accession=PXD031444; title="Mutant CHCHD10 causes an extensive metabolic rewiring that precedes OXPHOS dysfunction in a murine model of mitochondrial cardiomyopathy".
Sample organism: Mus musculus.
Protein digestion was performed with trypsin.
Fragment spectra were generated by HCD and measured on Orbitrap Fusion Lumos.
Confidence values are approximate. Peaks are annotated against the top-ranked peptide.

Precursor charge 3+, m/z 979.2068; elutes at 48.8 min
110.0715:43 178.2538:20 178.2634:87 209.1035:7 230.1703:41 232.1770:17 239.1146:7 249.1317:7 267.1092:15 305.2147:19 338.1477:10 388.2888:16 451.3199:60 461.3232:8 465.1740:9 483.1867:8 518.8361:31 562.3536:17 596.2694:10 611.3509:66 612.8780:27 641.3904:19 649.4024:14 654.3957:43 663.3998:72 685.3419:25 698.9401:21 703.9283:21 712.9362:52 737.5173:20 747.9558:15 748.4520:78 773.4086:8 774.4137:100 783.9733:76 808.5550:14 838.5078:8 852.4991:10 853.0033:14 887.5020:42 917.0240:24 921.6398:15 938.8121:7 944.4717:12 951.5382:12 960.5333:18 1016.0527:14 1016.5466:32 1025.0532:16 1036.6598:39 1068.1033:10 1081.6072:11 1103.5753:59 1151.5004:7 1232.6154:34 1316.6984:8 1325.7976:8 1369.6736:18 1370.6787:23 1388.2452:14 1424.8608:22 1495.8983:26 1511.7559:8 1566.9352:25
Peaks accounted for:
mz,ion
110.0715,immonium H
209.1035,int. AH
239.1146,int. HE-CO
267.1092,int. HE
305.2147,intact tag
338.1477,int. AHE
451.3199,y1
461.3232,b3 2+
483.1867,int. HESE
518.8361,b4 2+
562.3536,b5 2+
611.3509,y2
612.8780,b6 2+
654.3957,b7-H2O 2+
663.3998,b7 2+
685.3419,y8 2+
703.9283,b8-H2O 2+
712.9362,b8 2+
737.5173,b1
748.4520,b9 2+
774.4137,y3
783.9733,b10 2+
808.5550,b2
852.4991,b11 2+
853.0033,b11 2+ isotope
887.5020,y4
917.0240,b12 2+
921.6398,b3
951.5382,b13-H2O 2+
960.5333,b13 2+
1016.0527,b14-H2O 2+
1016.5466,y5
1025.0532,b14 2+
1036.6598,b4
1081.6072,b15 2+
1103.5753,y6
1232.6154,y7
1325.7976,b7
1369.6736,y8
1370.6787,y8 isotope
1424.8608,b8
1495.8983,b9
1511.7559,y10
1566.9352,b10
Call: [TMTpro]-K[TMTpro]ALDSTTVAAHESEIYC[Carbamidomethyl]K[TMTpro]
How sure: very high, 99%
Modified residues: a TMTpro tag on the N-terminus, a TMTpro tag on K1, carbamidomethylation on C17 and a TMTpro tag on K18 | Calculated monoisotopic mass: 2934.5942 Da | Intensity explained: 79% | Bond coverage: 17 of 17 | Protein: Cysteine and glycine-rich protein 3 (Csrp3, P50462) | Protein's organism: Mus musculus | Precursor neutral mass: 2934.599 Da | Residues whose order the peaks leave open: none